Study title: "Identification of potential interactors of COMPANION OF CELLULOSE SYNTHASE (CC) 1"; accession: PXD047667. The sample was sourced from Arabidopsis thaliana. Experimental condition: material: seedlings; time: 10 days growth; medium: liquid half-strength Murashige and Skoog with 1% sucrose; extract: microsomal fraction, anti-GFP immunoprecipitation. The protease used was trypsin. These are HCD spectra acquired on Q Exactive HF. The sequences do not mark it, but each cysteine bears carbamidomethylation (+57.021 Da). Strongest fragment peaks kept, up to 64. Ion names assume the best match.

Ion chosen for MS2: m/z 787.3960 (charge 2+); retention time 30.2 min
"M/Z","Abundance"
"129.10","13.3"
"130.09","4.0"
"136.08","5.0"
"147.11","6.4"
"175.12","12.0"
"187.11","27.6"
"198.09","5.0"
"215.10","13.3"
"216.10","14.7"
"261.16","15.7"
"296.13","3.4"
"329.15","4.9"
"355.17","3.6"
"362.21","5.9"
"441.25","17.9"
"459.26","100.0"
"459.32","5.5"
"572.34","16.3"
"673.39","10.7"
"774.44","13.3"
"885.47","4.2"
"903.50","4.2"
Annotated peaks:
y1	147.11
y3	261.16
y4	362.21
y5	459.26
y6	572.34
y7	673.39
y8	774.44
b2	215.10
b3	329.15
y1-H2O	129.10
y1-NH3	130.09
y5-H2O	441.25
y9-NH3	885.47
a2	187.11
internal NT-H2O	198.09
internal NT	216.10
Likeliest peptide: DVNTNQQTTLPTGGK (0.99)
Calculated monoisotopic mass: 1572.7744 Da
Explained intensity: 89%
Cleavages seen: 9 of 14
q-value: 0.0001